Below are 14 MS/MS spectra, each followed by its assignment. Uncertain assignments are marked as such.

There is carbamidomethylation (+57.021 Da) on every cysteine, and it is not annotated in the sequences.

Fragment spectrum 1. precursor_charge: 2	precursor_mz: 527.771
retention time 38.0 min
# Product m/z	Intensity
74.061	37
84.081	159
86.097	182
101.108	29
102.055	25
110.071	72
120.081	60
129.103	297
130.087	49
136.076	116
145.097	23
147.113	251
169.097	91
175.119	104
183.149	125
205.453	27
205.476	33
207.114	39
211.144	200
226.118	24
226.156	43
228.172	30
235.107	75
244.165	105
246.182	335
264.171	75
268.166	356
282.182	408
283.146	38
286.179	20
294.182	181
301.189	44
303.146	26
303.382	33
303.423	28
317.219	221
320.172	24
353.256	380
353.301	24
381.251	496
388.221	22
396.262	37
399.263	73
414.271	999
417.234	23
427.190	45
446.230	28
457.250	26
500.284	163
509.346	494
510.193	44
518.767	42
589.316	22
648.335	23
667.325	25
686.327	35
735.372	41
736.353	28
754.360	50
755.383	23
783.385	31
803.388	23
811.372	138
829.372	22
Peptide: YRSPYSGPK
Confidence: 0.90
Bond coverage: 7 of 8; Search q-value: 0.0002; Measured neutral mass: 1053.527 Da; Residues whose order the peaks leave open: P4-Y5
Annotation: 129.10 y1-H2O, 147.11 y1, 84.08 immonium K-NH3, 811.37 b7, 136.08 immonium Y, 244.17 y2, 754.36 b6, 130.09 y1-NH3, 301.19 y3, 226.16 y2-H2O, 518.77 p-H2O++, 735.37 y7, 783.39 a7, 101.11 immonium K, 446.23 y8++, 736.35 b6-H2O, 303.15 b2-NH3, 667.33 b5, 320.17 b2, 648.34 y6, 388.22 y4

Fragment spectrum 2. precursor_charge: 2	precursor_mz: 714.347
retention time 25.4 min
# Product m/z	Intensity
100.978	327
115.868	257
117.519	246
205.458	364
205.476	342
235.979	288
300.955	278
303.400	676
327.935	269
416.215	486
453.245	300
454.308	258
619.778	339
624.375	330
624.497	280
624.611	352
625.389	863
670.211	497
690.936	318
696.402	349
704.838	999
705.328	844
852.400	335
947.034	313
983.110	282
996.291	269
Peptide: QRQYFELQCR
Confidence: 0.60
Measured neutral mass: 1426.679 Da
Annotation: 705.33 y5, 852.40 b6

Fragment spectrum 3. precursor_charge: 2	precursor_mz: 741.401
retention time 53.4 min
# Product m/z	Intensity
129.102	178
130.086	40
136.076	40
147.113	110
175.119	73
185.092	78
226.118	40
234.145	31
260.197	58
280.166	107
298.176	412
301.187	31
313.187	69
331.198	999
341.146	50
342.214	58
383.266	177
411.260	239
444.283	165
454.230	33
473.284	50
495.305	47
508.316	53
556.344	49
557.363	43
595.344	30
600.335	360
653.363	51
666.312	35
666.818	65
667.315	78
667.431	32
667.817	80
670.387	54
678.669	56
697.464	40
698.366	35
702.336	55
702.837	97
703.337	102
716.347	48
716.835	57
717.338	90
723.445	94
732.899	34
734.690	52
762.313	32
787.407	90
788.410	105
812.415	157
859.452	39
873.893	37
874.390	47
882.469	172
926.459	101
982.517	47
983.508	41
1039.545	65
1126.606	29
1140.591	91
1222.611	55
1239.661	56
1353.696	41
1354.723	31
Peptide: KNVTLNPDPNEIK
Confidence: 0.99
Bond coverage: 9 of 12; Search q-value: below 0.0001; Measured neutral mass: 1480.787 Da; Residues whose order the peaks leave open: P7-D8, P9-E11
Annotation: 600.34 y5, 129.10 y1-H2O, 882.47 b8, 812.42 y7, 147.11 y1, 926.46 y8, 1140.59 y10, 1039.55 y9, 342.21 b3, 260.20 y2, 1239.66 y11, 1222.61 b11, 670.39 b6, 653.36 b6-NH3, 341.15 internal PNE, 556.34 b5, 1353.70 y12, 130.09 y1-NH3, 226.12 b2-NH3, 666.31 internal PDPNEI, 454.23 internal PNEI

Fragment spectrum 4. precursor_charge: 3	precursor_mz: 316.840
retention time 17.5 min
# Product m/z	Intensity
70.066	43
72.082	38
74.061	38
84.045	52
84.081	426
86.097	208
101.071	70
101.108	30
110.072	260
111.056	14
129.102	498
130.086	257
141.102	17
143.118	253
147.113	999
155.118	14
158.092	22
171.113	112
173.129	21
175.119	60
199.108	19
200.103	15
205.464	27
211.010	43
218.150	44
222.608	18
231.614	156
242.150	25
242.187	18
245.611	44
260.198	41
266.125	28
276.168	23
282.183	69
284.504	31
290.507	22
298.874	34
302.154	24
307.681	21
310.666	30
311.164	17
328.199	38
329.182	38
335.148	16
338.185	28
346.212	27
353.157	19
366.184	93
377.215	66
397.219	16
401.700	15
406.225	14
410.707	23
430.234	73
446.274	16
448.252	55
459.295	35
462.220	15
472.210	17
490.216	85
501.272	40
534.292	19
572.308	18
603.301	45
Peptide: HQSHLQAK
Confidence: 0.99
Bond coverage: 7 of 7; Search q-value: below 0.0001; Measured neutral mass: 947.498 Da; Residues whose order the peaks leave open: none
Annotation: 147.11 y1, 129.10 y1-H2O, 84.08 immonium K-NH3, 110.07 immonium H, 130.09 y1-NH3, 86.10 immonium L/I, 366.18 b6++, 490.22 b4, 101.07 immonium Q, 84.05 immonium Q-NH3, 603.30 b5, 245.61 b4++, 218.15 y2, 329.18 y3-NH3, 328.20 y3-H2O, 74.06 y1++, 459.30 y4, 101.11 immonium K, 266.13 b2, 338.19 internal SHL, 346.21 y3, 242.15 internal LQ, 302.15 b5++, 353.16 b3, 311.16 p-NH3+++, 472.21 b4-H2O, 335.15 b3-H2O, 397.22 y7-H2O++, 200.10 internal QA, 401.70 b7++, 462.22 a4, 406.23 y7++

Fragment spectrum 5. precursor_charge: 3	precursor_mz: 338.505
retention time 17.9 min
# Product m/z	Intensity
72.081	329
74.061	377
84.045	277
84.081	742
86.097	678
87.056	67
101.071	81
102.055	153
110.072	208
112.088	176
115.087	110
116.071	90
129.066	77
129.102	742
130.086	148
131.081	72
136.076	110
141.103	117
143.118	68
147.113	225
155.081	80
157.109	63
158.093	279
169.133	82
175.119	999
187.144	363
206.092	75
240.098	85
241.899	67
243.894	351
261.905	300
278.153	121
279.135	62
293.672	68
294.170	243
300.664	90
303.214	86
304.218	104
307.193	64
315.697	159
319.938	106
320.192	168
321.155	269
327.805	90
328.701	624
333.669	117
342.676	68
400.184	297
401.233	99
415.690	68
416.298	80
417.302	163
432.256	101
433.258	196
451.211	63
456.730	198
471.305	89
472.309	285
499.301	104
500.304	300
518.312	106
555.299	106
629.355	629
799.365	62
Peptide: TLDEHRDK
Confidence: 0.99
Bond coverage: 5 of 7; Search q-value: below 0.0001; Measured neutral mass: 1012.493 Da; Residues whose order the peaks leave open: H5-D7
Annotation: 84.08 immonium K-NH3, 129.10 y1-H2O, 86.10 immonium L/I, 74.06 y1++, 187.14 a2, 400.18 y6++, 84.05 immonium E-H2O, 147.11 y1, 110.07 immonium H, 456.73 y7++, 112.09 immonium R-NH3, 102.06 immonium E, 130.09 y1-NH3, 278.15 y4++, 333.67 y5-H2O++, 555.30 y4, 342.68 y5++, 799.37 y6

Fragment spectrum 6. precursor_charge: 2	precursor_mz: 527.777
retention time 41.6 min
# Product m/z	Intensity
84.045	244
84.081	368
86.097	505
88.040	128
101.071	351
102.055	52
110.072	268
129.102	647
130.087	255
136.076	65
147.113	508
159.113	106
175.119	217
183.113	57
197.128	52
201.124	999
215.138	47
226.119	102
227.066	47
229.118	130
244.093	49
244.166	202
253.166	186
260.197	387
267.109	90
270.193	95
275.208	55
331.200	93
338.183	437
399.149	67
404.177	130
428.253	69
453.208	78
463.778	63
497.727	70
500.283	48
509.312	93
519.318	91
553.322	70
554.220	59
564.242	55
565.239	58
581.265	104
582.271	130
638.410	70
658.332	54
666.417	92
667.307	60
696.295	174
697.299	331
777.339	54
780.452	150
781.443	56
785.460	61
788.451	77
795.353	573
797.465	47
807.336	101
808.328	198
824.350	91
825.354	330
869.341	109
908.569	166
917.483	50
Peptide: HEASEIQIK
Confidence: 0.90
Bond coverage: 5 of 8; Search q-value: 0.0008; Measured neutral mass: 1053.539 Da; Residues whose order the peaks leave open: H1-E2, A3-E5
Annotation: 129.10 y1-H2O, 147.11 y1, 86.10 immonium L/I, 260.20 y2, 84.08 immonium K-NH3, 101.07 immonium Q, 110.07 immonium H, 130.09 y1-NH3, 84.05 immonium E-H2O, 267.11 b2, 788.45 y7, 667.31 b6, 554.22 b5, 102.06 immonium E

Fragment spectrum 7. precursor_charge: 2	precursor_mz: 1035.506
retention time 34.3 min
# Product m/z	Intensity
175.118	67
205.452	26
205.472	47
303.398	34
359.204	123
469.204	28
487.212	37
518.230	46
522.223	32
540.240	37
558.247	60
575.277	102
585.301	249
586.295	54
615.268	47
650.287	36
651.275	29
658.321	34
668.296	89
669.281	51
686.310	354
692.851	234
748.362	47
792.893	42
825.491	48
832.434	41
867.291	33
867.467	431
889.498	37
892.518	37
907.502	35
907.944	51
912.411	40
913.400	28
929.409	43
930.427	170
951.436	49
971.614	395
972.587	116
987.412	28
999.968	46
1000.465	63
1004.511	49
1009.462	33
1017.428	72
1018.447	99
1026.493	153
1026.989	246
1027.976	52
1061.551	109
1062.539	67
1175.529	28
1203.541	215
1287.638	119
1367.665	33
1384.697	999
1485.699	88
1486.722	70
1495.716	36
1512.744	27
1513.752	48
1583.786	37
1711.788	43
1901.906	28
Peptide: APSSGSAQPPEGHPGKPEPSR
Confidence: 0.99
Bond coverage: 13 of 20; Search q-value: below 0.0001; Measured neutral mass: 2068.997 Da; Residues whose order the peaks leave open: S4-S6, P10-E11, P14-K16, P17-E18, P19-S20
Annotation: 1384.70 y13, 867.47 y8, 686.31 b8, 585.30 y5, 1026.99 p-NH3++, 692.85 y13++, 1203.54 b13, 1026.49 p-H2O++, 359.20 y3, 1287.64 y12, 1061.55 y10, 668.30 b8-H2O, 1485.70 b16, 175.12 y1, 1000.47 y20++ isotope, 558.25 b7, 907.94 y18++, 669.28 b8-NH3, 1004.51 y9, 1513.75 y14 isotope, 748.36 y14-NH3++, 999.97 y20++, 1711.79 b18, 540.24 b7-H2O, 1583.79 y15, 487.21 b6, 1495.72 y14-NH3, 1367.67 y13-NH3, 1009.46 b11, 1901.91 y19, 469.20 b6-H2O, 1512.74 y14

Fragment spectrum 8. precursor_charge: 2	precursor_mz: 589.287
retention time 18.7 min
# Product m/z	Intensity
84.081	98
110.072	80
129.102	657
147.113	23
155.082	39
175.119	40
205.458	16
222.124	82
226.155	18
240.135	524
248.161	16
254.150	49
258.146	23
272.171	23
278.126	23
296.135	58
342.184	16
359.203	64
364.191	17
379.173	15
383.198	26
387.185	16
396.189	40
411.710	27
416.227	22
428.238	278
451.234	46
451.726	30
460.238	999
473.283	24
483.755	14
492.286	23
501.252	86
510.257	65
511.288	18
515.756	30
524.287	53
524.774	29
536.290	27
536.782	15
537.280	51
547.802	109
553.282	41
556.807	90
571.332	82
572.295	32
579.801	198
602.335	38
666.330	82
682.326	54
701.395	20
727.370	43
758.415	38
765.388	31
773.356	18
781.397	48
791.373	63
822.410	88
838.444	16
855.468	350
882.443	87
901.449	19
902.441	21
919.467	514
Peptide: SAHTVEHGSPR
Confidence: 0.90
Bond coverage: 9 of 10; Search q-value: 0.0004; Measured neutral mass: 1176.559 Da; Residues whose order the peaks leave open: S1-A2
Annotation: 882.44 y8, 501.25 y9-H2O++, 110.07 immonium H, 510.26 y9++, 359.20 y3, 296.14 b3, 682.33 y6, 781.40 y7, 553.28 y5, 175.12 y1, 278.13 b3-H2O, 272.17 y2, 416.23 y4, 379.17 b4-H2O

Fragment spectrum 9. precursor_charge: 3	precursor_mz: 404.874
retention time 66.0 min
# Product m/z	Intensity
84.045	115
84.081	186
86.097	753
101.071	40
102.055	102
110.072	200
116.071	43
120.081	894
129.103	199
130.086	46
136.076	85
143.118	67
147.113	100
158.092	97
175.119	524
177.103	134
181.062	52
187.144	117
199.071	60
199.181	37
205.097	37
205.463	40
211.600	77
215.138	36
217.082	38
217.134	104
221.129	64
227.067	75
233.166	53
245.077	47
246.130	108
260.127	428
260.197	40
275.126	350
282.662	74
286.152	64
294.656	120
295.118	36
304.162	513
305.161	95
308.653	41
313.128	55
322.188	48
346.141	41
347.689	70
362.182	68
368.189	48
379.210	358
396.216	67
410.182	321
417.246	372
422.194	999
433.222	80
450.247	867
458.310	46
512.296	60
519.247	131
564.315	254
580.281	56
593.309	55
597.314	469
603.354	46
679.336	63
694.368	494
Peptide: TDSKSIMRM[+15.9949]K
Confidence: 0.70
Not ruled out: TDSKSIM[+15.9949]RMK, probability 0.05
Measured neutral mass: 1211.600 Da
Annotation (best match): 450.25 y3, 86.10 immonium L/I, 694.37 y5, 260.13 b5++, 129.10 y1-H2O, 84.08 immonium K-NH3, 519.25 b5, 147.11 y1, 433.22 y3-NH3, 347.69 y5++, 199.07 b2-H2O, 130.09 y1-NH3, 217.08 b2

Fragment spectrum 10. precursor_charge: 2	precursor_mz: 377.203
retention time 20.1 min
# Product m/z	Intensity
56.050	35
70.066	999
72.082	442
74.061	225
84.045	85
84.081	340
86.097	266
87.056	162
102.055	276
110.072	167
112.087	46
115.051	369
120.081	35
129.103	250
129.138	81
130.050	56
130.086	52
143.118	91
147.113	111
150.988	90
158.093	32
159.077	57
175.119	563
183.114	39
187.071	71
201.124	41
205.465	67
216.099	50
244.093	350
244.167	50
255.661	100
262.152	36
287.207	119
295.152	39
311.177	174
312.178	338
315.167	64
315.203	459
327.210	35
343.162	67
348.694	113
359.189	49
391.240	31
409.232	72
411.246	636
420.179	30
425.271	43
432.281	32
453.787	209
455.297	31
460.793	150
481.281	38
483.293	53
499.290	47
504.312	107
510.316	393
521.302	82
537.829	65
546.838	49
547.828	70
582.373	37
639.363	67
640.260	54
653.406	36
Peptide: GGEVVHR
Confidence: 0.99
Bond coverage: 6 of 6; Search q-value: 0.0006; Measured neutral mass: 752.391 Da; Residues whose order the peaks leave open: none
Annotation: 411.25 y3, 175.12 y1, 72.08 immonium V, 510.32 y4, 115.05 b2, 244.09 b3, 312.18 y2, 102.06 immonium E, 311.18 y5-H2O++, 110.07 immonium H, 87.06 a2, 348.69 y6++, 255.66 y4++, 84.05 immonium E-H2O, 187.07 internal GE, 639.36 y5, 343.16 b4, 315.17 a4, 159.08 internal GE-CO, 216.10 a3, 112.09 immonium R-NH3, 295.15 y2-NH3, 158.09 y1-NH3

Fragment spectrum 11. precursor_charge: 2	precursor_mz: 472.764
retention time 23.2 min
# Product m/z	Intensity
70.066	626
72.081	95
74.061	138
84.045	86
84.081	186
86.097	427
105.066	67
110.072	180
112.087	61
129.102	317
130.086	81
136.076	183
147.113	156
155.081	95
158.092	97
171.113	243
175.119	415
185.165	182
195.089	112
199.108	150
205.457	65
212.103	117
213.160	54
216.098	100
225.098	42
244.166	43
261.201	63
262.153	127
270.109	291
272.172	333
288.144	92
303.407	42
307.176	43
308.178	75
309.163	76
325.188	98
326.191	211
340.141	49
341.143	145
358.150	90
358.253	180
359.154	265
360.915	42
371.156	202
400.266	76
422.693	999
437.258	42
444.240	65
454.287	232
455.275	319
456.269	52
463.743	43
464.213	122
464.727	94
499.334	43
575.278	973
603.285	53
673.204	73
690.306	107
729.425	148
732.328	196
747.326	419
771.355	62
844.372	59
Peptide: SQTEVPKR
Confidence: 0.90
Bond coverage: 4 of 7; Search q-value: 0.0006; Measured neutral mass: 943.513 Da; Residues whose order the peaks leave open: S1-Q2, T3-E4, P6-K7
Annotation: 70.07 immonium P, 175.12 y1, 84.08 immonium K-NH3, 729.43 y6, 74.06 immonium T, 216.10 b2, 158.09 y1-NH3, 72.08 immonium V, 84.05 immonium E-H2O, 400.27 y3, 112.09 immonium R-NH3, 499.33 y4

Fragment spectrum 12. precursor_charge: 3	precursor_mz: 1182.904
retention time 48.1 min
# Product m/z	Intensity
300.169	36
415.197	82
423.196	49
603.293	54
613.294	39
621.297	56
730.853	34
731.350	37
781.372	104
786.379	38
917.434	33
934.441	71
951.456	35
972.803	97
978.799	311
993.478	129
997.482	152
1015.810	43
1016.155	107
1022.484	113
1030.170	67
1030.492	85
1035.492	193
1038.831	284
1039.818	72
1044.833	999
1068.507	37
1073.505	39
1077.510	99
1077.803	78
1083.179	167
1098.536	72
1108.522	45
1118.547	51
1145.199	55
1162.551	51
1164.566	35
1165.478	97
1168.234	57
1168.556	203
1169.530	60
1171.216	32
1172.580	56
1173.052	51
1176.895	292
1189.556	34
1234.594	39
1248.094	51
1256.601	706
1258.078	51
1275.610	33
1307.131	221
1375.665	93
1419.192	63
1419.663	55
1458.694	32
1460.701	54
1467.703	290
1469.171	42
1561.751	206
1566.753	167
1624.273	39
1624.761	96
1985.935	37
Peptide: IWDPTPSHTPAGAATPGRGDTPGHATPGHGGATSSAR
Confidence: 0.90
Bond coverage: 16 of 36; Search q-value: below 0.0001; Measured neutral mass: 3545.690 Da; Residues whose order the peaks leave open: P4-T5, P10-A11, G12-A13, A14-T15, P16-D20, P22-H24, P27-R37
Annotation: 1044.83 y34+++, 1256.60 y28++, 1176.90 p-H2O+++, 1467.70 y32++, 1307.13 y29++, 1561.75 y17, 1035.49 b9, 1566.75 y34++, 1083.18 y35+++, 997.48 y11, 993.48 b20++, 1022.48 y22++, 781.37 y17++, 1624.76 y35++ isotope, 1375.67 y30++, 415.20 b3, 1098.54 y12, 934.44 b8, 1419.19 y31++, 1172.58 y26++, 621.30 internal PTPSHT, 1145.20 y36+++, 1460.70 y16, 1248.09 y28-NH3++, 423.20 internal TPSH, 1108.52 y24++, 1469.17 b31-H2O++, 613.29 b5, 1624.27 y35++, 1985.94 b20, 731.35 y16++ isotope, 300.17 b2, 1189.56 b24++, 730.85 y16++, 1275.61 b26++, 1458.69 y32-H2O++

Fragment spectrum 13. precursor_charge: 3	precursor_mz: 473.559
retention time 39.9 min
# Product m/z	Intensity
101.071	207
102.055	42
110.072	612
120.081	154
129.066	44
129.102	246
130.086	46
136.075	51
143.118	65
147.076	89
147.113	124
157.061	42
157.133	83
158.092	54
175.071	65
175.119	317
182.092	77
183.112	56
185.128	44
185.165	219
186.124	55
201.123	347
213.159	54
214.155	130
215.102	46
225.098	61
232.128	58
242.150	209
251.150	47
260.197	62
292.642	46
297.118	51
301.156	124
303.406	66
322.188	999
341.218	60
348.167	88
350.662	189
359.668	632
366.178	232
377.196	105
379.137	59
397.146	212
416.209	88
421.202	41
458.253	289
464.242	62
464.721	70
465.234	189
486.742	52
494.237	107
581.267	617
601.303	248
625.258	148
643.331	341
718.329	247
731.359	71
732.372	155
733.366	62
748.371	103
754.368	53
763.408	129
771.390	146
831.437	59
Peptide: M[+15.9949]DLAPSKDM[+15.9949]GPPK
Confidence: 0.90
Bond coverage: 3 of 12; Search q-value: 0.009; Measured neutral mass: 1417.655 Da; Residues whose order the peaks leave open: M1-A4, P5-G10
Annotation: 129.10 y1-H2O, 147.11 y1, 341.22 y3, 486.74 y9++, 130.09 y1-NH3

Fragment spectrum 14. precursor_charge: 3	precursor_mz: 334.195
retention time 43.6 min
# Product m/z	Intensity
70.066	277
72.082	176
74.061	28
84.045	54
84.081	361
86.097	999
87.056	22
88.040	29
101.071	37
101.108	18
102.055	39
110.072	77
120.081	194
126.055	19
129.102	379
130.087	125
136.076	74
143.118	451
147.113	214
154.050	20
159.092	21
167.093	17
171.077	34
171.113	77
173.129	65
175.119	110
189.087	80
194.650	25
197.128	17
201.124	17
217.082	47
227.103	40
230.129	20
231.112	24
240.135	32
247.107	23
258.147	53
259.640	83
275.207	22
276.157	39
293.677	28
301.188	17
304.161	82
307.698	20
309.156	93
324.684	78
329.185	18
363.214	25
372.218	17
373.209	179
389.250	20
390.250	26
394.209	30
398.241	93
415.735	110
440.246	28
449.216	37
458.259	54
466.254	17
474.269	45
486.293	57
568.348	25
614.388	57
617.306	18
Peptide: GLSEKLPEK
Confidence: 0.99
Bond coverage: 7 of 8; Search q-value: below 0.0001; Measured neutral mass: 999.563 Da; Residues whose order the peaks leave open: G1-L2
Annotation: 86.10 immonium L/I, 143.12 a2, 129.10 y1-H2O, 84.08 immonium K-NH3, 70.07 immonium P, 147.11 y1, 373.21 y3, 130.09 y1-NH3, 415.74 y7++, 189.09 internal SE-CO, 171.11 b2, 173.13 internal LS-CO, 486.29 y4, 614.39 y5, 84.05 immonium E-H2O, 458.26 internal LSEK, 258.15 b3, 217.08 internal SE, 227.10 internal PE, 102.06 immonium E, 276.16 y2, 240.14 b3-H2O, 74.06 y1++, 363.21 b7++, 307.70 y5++, 101.11 immonium K, 201.12 internal LS, 372.22 y6++

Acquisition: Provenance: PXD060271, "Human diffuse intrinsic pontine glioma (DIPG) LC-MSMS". Sample source (organism): Homo sapiens. Digestion of the proteins employed trypsin. Fragmentation by HCD; spectra measured on Q Exactive HF.